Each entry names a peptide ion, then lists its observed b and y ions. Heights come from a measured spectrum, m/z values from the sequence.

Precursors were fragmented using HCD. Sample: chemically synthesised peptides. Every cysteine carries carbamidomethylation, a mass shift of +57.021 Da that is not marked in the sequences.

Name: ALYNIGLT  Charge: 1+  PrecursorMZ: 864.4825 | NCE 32
185.13 | 380 b2
233.15 | 50 y2
348.19 | 460 b3
403.26 | 80 y4
462.23 | 999 b4
575.32 | 350 b5
632.34 | 170 b6
745.42 | 110 b7

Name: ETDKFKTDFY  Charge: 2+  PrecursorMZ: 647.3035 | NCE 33
182.08 | 999 y1
231.10 | 130 b2
329.15 | 809 y2
346.12 | 70 b3
425.72 | 40 b7++
444.18 | 20 y3
474.22 | 829 b4
474.74 | 330 y7++
483.23 | 200 b8++
532.26 | 140 y8++
545.22 | 70 y4
556.77 | 190 b9++
582.78 | 220 y9++
621.29 | 290 b5
673.32 | 380 y5
749.38 | 110 b6
820.39 | 460 y6
850.43 | 70 b7
948.48 | 290 y7
965.46 | 230 b8
1063.51 | 180 y8
1112.53 | 70 b9
1164.56 | 20 y9

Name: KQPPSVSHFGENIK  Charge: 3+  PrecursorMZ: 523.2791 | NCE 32
147.11 | 80 y1
257.16 | 80 b2
260.20 | 30 y2
374.24 | 20 y3
422.72 | 40 y7++
431.23 | 10 b8++
466.24 | 30 y8++
515.77 | 20 y9++
559.29 | 40 y10++
560.30 | 90 y5
607.81 | 300 y11++
654.82 | 30 b12++
656.34 | 999 y12++
707.37 | 130 y6
711.36 | 50 b13++
724.40 | 30 b7
844.43 | 50 y7
931.46 | 60 y8
1030.53 | 20 y9
1117.56 | 30 y10
1214.62 | 60 y11

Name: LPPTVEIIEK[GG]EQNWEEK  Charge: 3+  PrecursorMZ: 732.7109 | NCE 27
147.11 | 50 y1
211.14 | 270 b2
276.16 | 90 y2
405.20 | 110 y3
508.31 | 10 b5
591.28 | 80 y4
602.78 | 80 y8++
637.36 | 110 b6
667.30 | 50 y9++
705.32 | 130 y5
723.85 | 60 y10++
750.44 | 130 b7
780.39 | 20 y11++
833.38 | 120 y6
844.91 | 20 y12++
863.52 | 20 b8
894.44 | 50 y13++
944.97 | 50 y14++
962.42 | 180 y7
992.57 | 20 b9
993.49 | 999 y15++
1042.02 | 140 y16++
1204.56 | 90 y8
1333.60 | 120 y9
1446.69 | 80 y10
1559.77 | 30 y11
1688.81 | 20 y12

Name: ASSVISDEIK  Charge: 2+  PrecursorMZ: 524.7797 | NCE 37
147.11 | 170 y1
159.08 | 190 b2
246.11 | 50 b3
260.20 | 310 y2
345.18 | 40 b4
352.69 | 20 y6++
389.24 | 110 y3
504.27 | 170 y4
591.30 | 769 y5
704.38 | 999 y6
803.45 | 210 y7
890.48 | 270 y8
977.51 | 60 y9

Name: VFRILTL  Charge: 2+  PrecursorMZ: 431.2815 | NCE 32
132.10 | 919 y1
233.15 | 669 y2
403.25 | 579 b3
516.33 | 450 b4
615.42 | 519 y5
629.41 | 939 b5
730.46 | 400 b6
762.49 | 999 y6

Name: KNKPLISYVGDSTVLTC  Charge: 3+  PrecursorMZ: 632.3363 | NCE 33
179.05 | 999 y1
243.15 | 40 b2
280.10 | 789 y2
371.24 | 60 b3
393.18 | 80 y3
472.78 | 20 b8++
522.32 | 20 b9++
581.38 | 40 b5
608.34 | 70 b11++
651.86 | 30 b12++
694.46 | 100 b6
702.38 | 80 b13++
751.91 | 60 b14++
781.49 | 30 b7
808.46 | 20 b15++
944.56 | 40 b8
1043.62 | 40 b9
1215.67 | 10 b11
1403.75 | 10 b13
1502.82 | 20 b14

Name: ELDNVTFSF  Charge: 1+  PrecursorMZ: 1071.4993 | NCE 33
243.13 | 424 b2
253.12 | 651 y2
358.16 | 394 b3
472.20 | 984 b4
571.27 | 999 b5
672.32 | 424 b6